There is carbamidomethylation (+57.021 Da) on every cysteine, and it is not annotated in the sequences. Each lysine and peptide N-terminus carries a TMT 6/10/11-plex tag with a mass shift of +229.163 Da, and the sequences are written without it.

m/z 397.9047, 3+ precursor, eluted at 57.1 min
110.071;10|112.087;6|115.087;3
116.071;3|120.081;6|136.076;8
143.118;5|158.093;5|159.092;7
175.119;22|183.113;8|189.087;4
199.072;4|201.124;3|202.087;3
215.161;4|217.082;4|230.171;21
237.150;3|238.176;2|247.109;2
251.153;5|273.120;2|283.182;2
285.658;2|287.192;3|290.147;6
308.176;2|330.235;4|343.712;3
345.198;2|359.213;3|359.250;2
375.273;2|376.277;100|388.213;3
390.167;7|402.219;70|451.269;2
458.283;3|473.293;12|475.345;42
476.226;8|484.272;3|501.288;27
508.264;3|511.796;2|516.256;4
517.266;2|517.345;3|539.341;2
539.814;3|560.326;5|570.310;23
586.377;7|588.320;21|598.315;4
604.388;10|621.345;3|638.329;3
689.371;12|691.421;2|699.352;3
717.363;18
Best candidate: GDVSEVK - 99%
Elemental formula: C46[13C]8H92N10[15N]2O17; Monoisotopic mass: 1190.6912 Da; Precursor mass error: +0.9 ppm; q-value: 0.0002; Organism: Synechococcus elongatus; Measured neutral mass: 1190.692 Da
Peak identities:
ion	m/z
SE-CO internal	189.087
SE-H2O internal	199.072
SE internal	217.082
intact tag	230.171
y2^2	238.176
b1	287.192
y1-NH3	359.250
y1	376.277
b2	402.219
a3	473.293
y2	475.345
b3	501.288
a4	560.326
b4-H2O	570.310
y3-H2O	586.377
b4	588.320
y3	604.388
a5	689.371
y4	691.421
b5-H2O	699.352
b5	717.363

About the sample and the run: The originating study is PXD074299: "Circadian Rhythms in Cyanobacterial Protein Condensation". Organism of origin: Synechococcus elongatus PCC 7942 = FACHB-805. Conditions of this sample: strain: PCC 7942; time: dawn; extract: soluble supernatant fraction. Proteolysis: trypsin. The instrument in this experiment was Orbitrap Fusion Lumos; ions were fragmented by HCD.